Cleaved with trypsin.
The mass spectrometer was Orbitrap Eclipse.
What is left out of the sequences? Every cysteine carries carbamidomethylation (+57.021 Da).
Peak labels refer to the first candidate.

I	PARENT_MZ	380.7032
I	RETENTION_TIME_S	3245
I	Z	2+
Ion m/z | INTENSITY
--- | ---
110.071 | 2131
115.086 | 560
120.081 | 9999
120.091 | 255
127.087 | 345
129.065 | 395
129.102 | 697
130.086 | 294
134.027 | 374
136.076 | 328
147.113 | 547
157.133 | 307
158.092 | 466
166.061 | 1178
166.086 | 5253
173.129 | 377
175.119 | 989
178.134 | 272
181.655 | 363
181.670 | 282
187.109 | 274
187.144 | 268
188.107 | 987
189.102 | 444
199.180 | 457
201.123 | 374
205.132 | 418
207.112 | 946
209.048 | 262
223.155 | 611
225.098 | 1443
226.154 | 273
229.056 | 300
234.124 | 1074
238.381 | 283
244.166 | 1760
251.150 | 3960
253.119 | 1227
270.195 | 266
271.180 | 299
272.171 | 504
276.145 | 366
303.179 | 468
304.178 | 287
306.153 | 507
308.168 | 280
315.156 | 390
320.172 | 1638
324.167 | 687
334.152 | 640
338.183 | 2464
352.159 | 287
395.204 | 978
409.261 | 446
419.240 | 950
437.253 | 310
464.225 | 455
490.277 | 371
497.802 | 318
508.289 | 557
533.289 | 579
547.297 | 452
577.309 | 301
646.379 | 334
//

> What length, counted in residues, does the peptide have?
Length: 7 residues.

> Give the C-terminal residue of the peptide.
Phenylalanine, F.

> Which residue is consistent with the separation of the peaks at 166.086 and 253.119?
Peak-to-peak difference 87.033; matches serine (S), residue mass 87.032.

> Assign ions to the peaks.
y1 = 166.086 | y2 = 253.119 | b2 = 251.150 | b3 = 338.183 | b4 = 437.253 | b5 = 508.289 | y6-H2O^2 = 315.156 | b3-H2O = 320.172 | b4-H2O = 419.240 | b5-H2O = 490.277 | b6-H2O = 577.309 | a2 = 223.155 | int. SV = 187.109 | int. HS = 225.098 | int. HSV = 324.167 | int. HSVA = 395.204 | immonium H = 110.071 | immonium F = 120.081

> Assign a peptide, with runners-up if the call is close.
IHSVASF, 99%

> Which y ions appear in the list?
y1 and y2.

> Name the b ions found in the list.
b2, b3, b4 and b5.

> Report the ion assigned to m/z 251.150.
What appears at m/z 251.150 is b2, namely the first 2 residues (IH), charge 1+.

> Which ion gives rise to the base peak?
m/z 120.081 is immonium F: the immonium ion of phenylalanine.